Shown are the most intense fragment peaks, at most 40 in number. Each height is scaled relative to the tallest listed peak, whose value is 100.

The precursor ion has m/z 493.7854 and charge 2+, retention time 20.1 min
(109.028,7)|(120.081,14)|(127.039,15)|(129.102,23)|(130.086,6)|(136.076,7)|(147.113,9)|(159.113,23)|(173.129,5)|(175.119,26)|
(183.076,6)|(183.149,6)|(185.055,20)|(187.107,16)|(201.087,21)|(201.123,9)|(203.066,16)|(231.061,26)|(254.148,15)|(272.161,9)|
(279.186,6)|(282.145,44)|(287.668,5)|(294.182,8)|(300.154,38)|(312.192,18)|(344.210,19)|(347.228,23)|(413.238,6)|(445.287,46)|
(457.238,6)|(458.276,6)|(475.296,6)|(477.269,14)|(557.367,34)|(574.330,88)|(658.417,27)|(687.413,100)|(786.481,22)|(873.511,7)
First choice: [Acetyl]-ASVIEAAKR
Conf.: secure
Calculated mass: 985.5556 Da; Precursor error: +0.6 ppm; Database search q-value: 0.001; From protein: Ribose-5-phosphate isomerase (AFUA_6G10610, Q4WMA3)
Peak identities:
159.113,int(SV-CO)
175.119,y1
183.076,b2-H2O
187.107,int(SV)
201.087,b2
272.161,a3
282.145,b3-H2O
287.668,y5 2+
300.154,b3
344.210,y6 2+
413.238,b4
445.287,y4
574.330,y5
687.413,y6
786.481,y7
873.511,y8

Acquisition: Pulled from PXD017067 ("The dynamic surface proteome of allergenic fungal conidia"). Proteolytic enzyme: trypsin. Acquisition instrument: Q Exactive.